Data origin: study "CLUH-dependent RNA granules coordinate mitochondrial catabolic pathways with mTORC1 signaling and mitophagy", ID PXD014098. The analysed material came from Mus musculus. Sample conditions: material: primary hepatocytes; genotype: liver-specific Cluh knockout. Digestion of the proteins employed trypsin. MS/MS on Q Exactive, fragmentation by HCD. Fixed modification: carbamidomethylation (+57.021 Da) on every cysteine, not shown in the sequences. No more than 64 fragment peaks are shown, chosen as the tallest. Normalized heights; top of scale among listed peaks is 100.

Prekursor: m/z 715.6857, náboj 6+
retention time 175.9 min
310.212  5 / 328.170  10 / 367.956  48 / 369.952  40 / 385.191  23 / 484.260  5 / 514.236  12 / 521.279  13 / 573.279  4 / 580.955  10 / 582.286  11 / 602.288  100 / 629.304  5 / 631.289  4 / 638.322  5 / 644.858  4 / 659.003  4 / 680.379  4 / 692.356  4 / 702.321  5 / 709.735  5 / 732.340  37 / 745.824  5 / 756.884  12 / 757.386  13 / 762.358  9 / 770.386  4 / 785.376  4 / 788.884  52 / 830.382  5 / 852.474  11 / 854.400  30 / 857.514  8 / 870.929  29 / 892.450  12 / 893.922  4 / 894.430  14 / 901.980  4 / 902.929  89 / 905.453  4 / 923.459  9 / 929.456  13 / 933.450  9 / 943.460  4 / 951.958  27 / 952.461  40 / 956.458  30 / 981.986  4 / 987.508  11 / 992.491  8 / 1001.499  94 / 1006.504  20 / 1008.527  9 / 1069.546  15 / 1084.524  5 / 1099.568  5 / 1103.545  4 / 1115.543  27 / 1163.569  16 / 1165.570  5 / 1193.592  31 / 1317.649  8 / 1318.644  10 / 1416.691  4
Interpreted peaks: 631.29 y5, 702.32 y6, 929.46 y8, 1163.57 y10, 582.29 y10^2, 732.34 y13^2, 788.88 y14^2, 854.40 y15^2, 902.93 y16^2, 602.29 y16^3, 952.46 y17^2, 956.46 b10, 1069.55 b11, 923.46 b17^2, 951.96 b18^2, 1001.50 b19^2, 1115.54 b21^2, 1193.59 b23^2, 1099.57 y10-CH4SO, 573.28 y10-H2O^2, 756.88 y14-CH4SO^2, 870.93 y16-CH4SO^2, 893.92 y16-H2O^2, 943.46 b18-NH3^2, 992.49 b19-H2O^2, 328.17 internal VPM, 385.19 internal GVPM, 484.26 internal PMVGV, 514.24 internal PMLGD, 757.39 y14-CH4SO^2+i
Best candidate: AFITHGGTNGIYEAIYHGVPMVGVPMLGDQPHNIAHM(ox)EAK
Confidence: 90%
Modified residues: oxidation on M37
Chemical formula: C191H290N52O55S3
Share of listed intensity explained: 70%
Cleavages seen: 15 of 39
Protein's organism: Mus musculus